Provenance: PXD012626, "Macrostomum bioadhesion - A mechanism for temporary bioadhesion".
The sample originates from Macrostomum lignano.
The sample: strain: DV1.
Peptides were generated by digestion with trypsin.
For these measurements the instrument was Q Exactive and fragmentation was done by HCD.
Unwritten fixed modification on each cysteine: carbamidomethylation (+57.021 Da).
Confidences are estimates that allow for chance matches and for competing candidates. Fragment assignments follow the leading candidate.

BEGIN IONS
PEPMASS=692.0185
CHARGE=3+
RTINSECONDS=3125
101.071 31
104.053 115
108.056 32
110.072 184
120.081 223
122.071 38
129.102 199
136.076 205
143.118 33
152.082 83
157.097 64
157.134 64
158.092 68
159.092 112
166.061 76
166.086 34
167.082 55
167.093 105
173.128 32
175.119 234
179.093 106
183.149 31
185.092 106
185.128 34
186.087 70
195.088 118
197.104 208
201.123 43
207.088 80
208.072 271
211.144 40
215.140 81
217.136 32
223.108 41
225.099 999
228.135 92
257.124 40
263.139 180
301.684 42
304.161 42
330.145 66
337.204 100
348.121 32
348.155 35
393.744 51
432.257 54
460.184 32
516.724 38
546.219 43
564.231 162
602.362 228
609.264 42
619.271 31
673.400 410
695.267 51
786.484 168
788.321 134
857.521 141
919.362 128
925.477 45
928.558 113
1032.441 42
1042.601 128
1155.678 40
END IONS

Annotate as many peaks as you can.
175.119: y1 +R
304.161: y2 +E
432.257: y3 +K
602.362: y5 +GL
301.684: y5 2+
673.400: y6 +A
337.204: y6 2+
786.484: y7 +I
393.744: y7 2+
857.521: y8 +A
928.558: y9 +A
1042.601: y10 +N
1155.678: y11 +I
925.477: y17 2+
225.099: b2 +SH
788.321: b7
919.362: b8 +M
460.184: b8 2+
1032.441: b9 +I
516.724: b9 2+
609.264: b11 2+ +NA
158.092: y1-NH3
207.088: b2-H2O
197.104: a2
157.097: int(PS-CO)
157.134: int(AI-CO)
167.082: int(PS-H2O)
185.092: int(PS)
185.128: int(AI)
186.087: int(NA)
228.135: int(IN)
257.124: int(NAA)
330.145: int(PSY-H2O)
348.121: int(TDM)
348.155: int(PSY)
564.231: int(PSYTD)
695.267: int(PSYTDM)
104.053: imm M
110.072: imm H
136.076: imm Y

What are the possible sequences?
SHPSYTDMINAAIAGLKER - 99%

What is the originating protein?
H15 domain-containing protein (A0A1I8IAY8), residues 24 to 42; number of other genes with the same peptide: 1.

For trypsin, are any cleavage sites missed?
Uncut after K17; total 1.

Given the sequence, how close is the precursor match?
m/z calculated: 692.0177. Resulting error: +1.1 ppm.